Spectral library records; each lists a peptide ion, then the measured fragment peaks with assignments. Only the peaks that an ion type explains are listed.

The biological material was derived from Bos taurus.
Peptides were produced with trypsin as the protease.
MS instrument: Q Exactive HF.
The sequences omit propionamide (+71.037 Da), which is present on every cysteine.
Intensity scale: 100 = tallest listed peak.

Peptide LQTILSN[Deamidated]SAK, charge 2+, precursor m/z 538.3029
84.0449 = 4 (Q-NH3 immonium);
84.0809 = 3 (K-NH3 immonium);
86.0968 = 100 (L/I immonium);
129.1020 = 6 (y1-H2O);
130.0865 = 3 (y1-NH3);
147.1124 = 5 (y1);
159.0771 = 4 (internal SA);
187.1435 = 5 (internal TI-CO);
201.1229 = 8 (y2-NH3);
215.1387 = 6 (internal TI);
218.1503 = 3 (y2);
225.1229 = 10 (b2-NH3);
242.1495 = 26 (b2);
305.1821 = 11 (y3);
325.1879 = 5 (b3-H2O);
343.1970 = 4 (b3);
420.2068 = 7 (y4);
472.7548 = 6 (y9-H2O^2);
507.2390 = 13 (y5);
620.3226 = 16 (y6);
733.4089 = 5 (y7);
816.4371 = 3 (y8-H2O);
834.4577 = 25 (y8)
Reliability: 99%

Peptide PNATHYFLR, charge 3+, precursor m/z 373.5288
86.0968 = 70 (L/I immonium);
110.0713 = 44 (H immonium);
112.0868 = 18 (R-NH3 immonium);
120.0810 = 36 (F immonium);
136.0755 = 56 (Y immonium);
158.0923 = 35 (y1-NH3);
175.1187 = 100 (y1);
212.1029 = 7 (b2);
288.2018 = 17 (y2);
368.1985 = 28 (y5^2);
384.1892 = 8 (b4);
409.7190 = 8 (y6-H2O^2);
418.7245 = 9 (y6^2);
435.2705 = 30 (y3);
502.7530 = 10 (y8-NH3^2);
511.2634 = 8 (y8^2);
598.3339 = 43 (y4);
735.3914 = 18 (y5);
836.4484 = 11 (y6)
Reliability: 99%

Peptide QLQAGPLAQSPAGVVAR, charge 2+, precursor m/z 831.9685
175.1193 = 34 (y1);
214.1552 = 47 (a2);
224.1395 = 26 (b2-H2O);
242.1499 = 57 (b2);
246.1547 = 20 (y2);
352.1973 = 21 (b3-H2O);
353.1814 = 63 (b3-NH3);
370.2068 = 48 (b3);
424.2140 = 28 (b4-NH3);
481.2433 = 39 (b5-NH3);
669.4020 = 57 (y7);
756.4330 = 79 (y8);
822.9592 = 73 (precursor-H2O^2);
884.4910 = 77 (y9);
955.5331 = 60 (y10);
1165.6687 = 95 (y12);
1222.7041 = 100 (y13);
1293.7273 = 80 (y14)
Reliability: 99%

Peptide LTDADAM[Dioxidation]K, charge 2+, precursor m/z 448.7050
74.0605 = 5 (T immonium);
84.0811 = 4 (K-NH3 immonium);
86.0968 = 100 (L/I immonium);
129.1023 = 8 (y1-H2O);
130.0859 = 4 (y1-NH3);
147.1130 = 11 (y1);
187.0718 = 3 (internal DA);
187.1440 = 33 (a2);
197.1284 = 4 (b2-H2O);
215.1389 = 18 (b2);
217.0809 = 2 (internal TD);
258.1093 = 1 (internal ADA);
292.1320 = 2 (y2-H2O);
302.0984 = 3 (internal DAD);
310.1432 = 10 (y2);
312.1539 = 1 (b3-H2O);
330.1664 = 1 (b3);
350.1014 = 2 (internal DAM[Dioxidation]);
381.1800 = 12 (y3);
421.1353 = 2 (internal ADAM[Dioxidation]);
496.2072 = 6 (y4);
567.2456 = 11 (y5);
682.2696 = 24 (y6);
783.3143 = 11 (y7)
Reliability: 90%